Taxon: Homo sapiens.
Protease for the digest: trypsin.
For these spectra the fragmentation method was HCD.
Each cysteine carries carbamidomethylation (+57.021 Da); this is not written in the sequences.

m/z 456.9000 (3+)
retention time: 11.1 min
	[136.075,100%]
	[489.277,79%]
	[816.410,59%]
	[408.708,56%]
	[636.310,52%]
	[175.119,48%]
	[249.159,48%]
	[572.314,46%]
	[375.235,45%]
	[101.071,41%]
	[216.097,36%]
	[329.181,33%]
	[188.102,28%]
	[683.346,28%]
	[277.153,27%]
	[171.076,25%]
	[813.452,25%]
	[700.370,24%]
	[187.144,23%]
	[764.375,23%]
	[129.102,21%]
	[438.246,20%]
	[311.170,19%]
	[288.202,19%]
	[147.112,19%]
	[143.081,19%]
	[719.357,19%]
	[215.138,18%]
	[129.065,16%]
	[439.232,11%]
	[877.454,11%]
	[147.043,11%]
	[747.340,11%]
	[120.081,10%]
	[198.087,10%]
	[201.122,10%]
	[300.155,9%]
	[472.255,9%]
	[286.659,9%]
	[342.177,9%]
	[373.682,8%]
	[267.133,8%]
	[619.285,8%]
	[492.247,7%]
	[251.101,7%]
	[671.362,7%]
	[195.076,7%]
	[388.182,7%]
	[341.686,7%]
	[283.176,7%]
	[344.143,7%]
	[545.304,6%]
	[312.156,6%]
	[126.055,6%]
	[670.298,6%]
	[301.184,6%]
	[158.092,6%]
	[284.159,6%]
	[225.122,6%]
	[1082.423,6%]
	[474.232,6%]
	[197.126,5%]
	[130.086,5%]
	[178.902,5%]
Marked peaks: 136.075 Y immonium, 489.277 y4, 636.310 y5, 175.119 y1, 249.159 internal-LY-CO, 572.314 y5-CH4SO, 375.235 y3, 101.071 Q immonium, 216.097 b2, 329.181 b3, 188.102 a2, 277.153 internal-LY, 813.452 y7-CH4SO, 700.370 y6-CH4SO, 187.144 internal-TL-CO, 764.375 y6, 311.170 b3-H2O, 288.202 y2, 215.138 internal-TL, 439.232 y7²⁺, 877.454 y7, 747.340 y6-NH3, 198.087 b2-H2O, 201.122 internal-SL, 472.255 y4-NH3, 373.682 y6-H2O²⁺, 619.285 y5-NH3, 492.247 b4, 312.156 b3-NH3, 301.184 a3, 158.092 y1-NH3, 474.232 b4-H2O, 197.126 internal-TL-H2O
Matches: {"NTLYLQM(+15.99)NSLR": "99%"}
PTMs: oxidation on M7; Formula: C58H97N17O19S; Calculated monoisotopic mass: 1367.6867 Da; Precursor error: -6.2 ppm; Neutral mass: 1367.678 Da; Residues the ladder does not order: N1-T2